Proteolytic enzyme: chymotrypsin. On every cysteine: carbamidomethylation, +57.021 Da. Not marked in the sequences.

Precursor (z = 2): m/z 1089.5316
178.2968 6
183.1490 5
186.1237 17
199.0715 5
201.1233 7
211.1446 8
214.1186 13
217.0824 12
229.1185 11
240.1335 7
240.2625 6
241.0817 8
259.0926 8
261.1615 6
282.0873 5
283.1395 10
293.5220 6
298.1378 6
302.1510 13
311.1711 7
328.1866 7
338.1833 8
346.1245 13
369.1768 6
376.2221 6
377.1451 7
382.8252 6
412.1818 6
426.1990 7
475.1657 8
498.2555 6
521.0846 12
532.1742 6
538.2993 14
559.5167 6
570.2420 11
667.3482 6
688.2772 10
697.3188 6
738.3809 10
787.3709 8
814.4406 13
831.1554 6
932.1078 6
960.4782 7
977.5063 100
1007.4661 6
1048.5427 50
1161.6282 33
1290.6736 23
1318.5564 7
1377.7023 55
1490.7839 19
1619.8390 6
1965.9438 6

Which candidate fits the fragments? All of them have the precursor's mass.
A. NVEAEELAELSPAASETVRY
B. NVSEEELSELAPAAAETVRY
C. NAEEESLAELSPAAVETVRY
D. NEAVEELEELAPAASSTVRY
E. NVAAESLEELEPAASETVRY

Option B. The b and y ion matches total 4 for A, 13 for B, 3 for C, 2 for D and 4 for E.

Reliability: 0.99
Peak assignments: {"y2": 338.18, "y4": 538.30, "y5": 667.35, "y6": 738.38, "y9": 977.51, "y10": 1048.54, "y11": 1161.63, "y12": 1290.67, "y13": 1377.70, "y14": 1490.78, "y15": 1619.84, "b2": 214.12, "b6": 688.28, "y9-NH3": 960.48, "b3-H2O": 283.14, "b4-H2O": 412.18, "a2": 186.12, "int SE-H2O": 199.07, "int LS": 201.12, "int SE": 217.08, "int APA": 240.13, "int EE-H2O": 241.08, "int EE": 259.09, "int APAA": 311.17, "int SEE": 346.12, "int SEEE": 475.17}